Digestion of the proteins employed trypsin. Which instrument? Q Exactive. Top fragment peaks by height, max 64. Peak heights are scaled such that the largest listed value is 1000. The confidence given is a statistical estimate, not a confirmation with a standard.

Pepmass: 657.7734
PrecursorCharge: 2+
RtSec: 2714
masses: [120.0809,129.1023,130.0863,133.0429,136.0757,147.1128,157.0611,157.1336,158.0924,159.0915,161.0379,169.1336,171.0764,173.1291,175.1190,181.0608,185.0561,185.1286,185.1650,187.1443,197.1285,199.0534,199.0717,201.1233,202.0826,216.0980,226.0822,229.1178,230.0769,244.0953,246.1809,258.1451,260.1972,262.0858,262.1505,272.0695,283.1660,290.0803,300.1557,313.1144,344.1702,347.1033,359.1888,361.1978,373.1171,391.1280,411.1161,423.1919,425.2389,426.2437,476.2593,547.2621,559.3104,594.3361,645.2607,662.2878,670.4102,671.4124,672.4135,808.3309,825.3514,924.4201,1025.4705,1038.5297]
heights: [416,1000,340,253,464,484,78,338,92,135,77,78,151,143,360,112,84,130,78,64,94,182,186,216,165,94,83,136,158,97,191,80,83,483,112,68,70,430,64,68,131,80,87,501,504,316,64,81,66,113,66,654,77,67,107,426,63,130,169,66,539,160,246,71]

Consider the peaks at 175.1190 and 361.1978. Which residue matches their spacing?
A residue mass of 186.0793, that of tryptophan (W), matches the observed gap of 186.0788.

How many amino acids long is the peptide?
It contains 10 residues.

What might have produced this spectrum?
C(+57.02)ETVYN(+0.98)GEWR, probability 99%

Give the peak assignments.
133.0429 -> a1; 136.0757 -> imm(Y); 158.0924 -> y1-NH3; 159.0915 -> imm(W); 173.1291 -> int(TV-CO); 175.1190 -> y1; 201.1233 -> int(TV); 262.0858 -> a2; 272.0695 -> b2-H2O; 290.0803 -> b2; 344.1702 -> y2-NH3; 361.1978 -> y2; 373.1171 -> b3-H2O; 391.1280 -> b3; 547.2621 -> y4; 645.2607 -> y5-NH3; 662.2878 -> y5; 808.3309 -> y6-NH3; 825.3514 -> y6; 924.4201 -> y7; 1025.4705 -> y8

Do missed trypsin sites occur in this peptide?
No.

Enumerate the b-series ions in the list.
b2 and b3.

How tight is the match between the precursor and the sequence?
Computed m/z 657.7746, giving -1.8 ppm error.